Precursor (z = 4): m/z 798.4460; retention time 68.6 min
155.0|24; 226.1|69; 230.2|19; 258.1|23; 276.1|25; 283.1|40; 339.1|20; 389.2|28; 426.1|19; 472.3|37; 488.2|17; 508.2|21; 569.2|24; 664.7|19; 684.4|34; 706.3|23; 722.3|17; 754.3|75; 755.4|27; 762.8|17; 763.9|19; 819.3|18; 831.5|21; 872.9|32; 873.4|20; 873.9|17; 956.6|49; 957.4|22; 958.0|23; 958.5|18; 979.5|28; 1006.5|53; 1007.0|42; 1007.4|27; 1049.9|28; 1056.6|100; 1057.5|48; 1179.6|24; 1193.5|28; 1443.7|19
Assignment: TKLEPGQPQLSPGISTIHLHPQFPVVIEK, 99%
Calculated mass: 3189.7550 Da
Precursor mass error: -0.0 ppm
Share of listed intensity explained: 62%
Bonds covered: 18 of 28
Observed mass: 3189.755 Da
Residues the ladder does not order: T1-K2, L3-E4, G6-Q7, G13-I14, S15-I17, H18-L19, P21-Q22, P24-V25, E28-K29
Peaks accounted for: 1056.6 (y9+) | 754.3 (b7+) | 1006.5 (y18++) | 1057.5 (y9+ isotope) | 472.3 (b4+) | 684.4 (y6+) | 872.9 (y15++) | 979.5 (b9+) | 389.2 (y3+) | 1049.9 (y19++) | 1193.5 (y10+) | 755.4 (b7+ isotope) | 276.1 (y2+) | 569.2 (b5+) | 1179.6 (b11+) | 958.0 (y17++) | 258.1 (y2-H2O+) | 831.5 (y7+) | 1443.7 (y12+) | 230.2 (b2+) | 426.1 (b8++) | 488.2 (y4+) | 722.3 (y12++)

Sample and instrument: Proteolysis was carried out with trypsin. Fragmentation by HCD. Fragments were measured at unit resolution, so match them within 0.5 m/z.